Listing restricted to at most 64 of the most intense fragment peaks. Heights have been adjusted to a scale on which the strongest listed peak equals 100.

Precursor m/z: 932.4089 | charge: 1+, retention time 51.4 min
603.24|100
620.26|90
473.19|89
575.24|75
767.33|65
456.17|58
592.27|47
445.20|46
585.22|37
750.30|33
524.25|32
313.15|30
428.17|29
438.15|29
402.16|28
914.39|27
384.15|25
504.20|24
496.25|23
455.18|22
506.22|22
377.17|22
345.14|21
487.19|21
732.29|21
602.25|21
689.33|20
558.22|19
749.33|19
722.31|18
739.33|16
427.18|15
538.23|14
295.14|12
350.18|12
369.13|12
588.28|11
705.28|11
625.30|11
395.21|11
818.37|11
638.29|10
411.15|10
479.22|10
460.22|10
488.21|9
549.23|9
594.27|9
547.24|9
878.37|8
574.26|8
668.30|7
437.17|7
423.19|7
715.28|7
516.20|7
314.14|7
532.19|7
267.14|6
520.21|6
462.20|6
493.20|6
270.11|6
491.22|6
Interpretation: NETGAFFF
Assignment confidence: very high
Close rivals: none
Calculated monoisotopic mass: 931.4076 Da
Intensity explained: 58%
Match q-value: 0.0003
Protein's organism: Homo sapiens
Observed mass: 931.402 Da
Fragment ions: 295.14 y2-H2O; 313.15 y2; 345.14 b3; 377.17 int. TGAF; 384.15 b4-H2O; 402.16 b4; 423.19 int. GAFF; 445.20 a5; 455.18 b5-H2O; 456.17 b5-NH3; 460.22 y3; 473.19 b5; 588.28 y5; 592.27 a6; 602.25 b6-H2O; 603.24 b6-NH3; 620.26 b6; 689.33 y6; 739.33 a7; 749.33 b7-H2O; 750.30 b7-NH3; 767.33 b7; 818.37 y7; 914.39 parent-H2O

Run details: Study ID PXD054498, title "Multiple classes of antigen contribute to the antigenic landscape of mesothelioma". Organism: Homo sapiens. The peptides were analyzed without enzymatic digestion. Instrument of acquisition: Bruker Daltonics timsTOF series.